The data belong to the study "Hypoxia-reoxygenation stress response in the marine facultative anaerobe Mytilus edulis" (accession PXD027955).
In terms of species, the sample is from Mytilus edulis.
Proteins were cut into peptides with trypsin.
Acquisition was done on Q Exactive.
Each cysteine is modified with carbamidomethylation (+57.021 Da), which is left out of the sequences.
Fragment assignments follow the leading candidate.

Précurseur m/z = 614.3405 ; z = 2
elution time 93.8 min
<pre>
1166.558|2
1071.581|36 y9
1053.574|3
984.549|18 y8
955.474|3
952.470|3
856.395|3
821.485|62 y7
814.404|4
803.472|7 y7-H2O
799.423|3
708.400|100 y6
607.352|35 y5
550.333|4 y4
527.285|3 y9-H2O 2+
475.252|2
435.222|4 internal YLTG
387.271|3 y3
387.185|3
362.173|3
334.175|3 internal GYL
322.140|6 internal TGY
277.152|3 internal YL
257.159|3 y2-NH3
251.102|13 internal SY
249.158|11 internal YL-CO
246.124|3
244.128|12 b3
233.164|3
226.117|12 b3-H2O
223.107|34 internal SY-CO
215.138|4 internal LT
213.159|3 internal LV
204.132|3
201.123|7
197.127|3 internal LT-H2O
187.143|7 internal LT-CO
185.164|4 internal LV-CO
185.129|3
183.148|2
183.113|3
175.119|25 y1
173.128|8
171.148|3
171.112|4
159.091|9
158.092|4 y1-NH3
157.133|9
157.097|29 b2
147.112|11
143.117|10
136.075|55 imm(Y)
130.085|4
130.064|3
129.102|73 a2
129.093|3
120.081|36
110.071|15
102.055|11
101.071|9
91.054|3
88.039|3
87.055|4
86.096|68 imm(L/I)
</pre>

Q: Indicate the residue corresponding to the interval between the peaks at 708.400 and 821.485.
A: The residue matching the gap of 113.085 is leucine or isoleucine (L/I), residue mass 113.084.

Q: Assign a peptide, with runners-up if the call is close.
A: GVSYLTGYLVR
P(correct): 0.99

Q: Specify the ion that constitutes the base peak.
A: That's y6 at m/z 708.400, in other words the last 6 residues (TGYLVR), charge 1+.

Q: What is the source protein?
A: START domain-containing protein 10 (MEDL_27937, A0A8S3S0A9), residues 145 to 155.

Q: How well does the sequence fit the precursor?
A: The calculated m/z is 614.3402, so the error is +0.4 ppm.

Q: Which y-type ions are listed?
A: y1, y3, y4, y5, y6, y7, y8 and y9.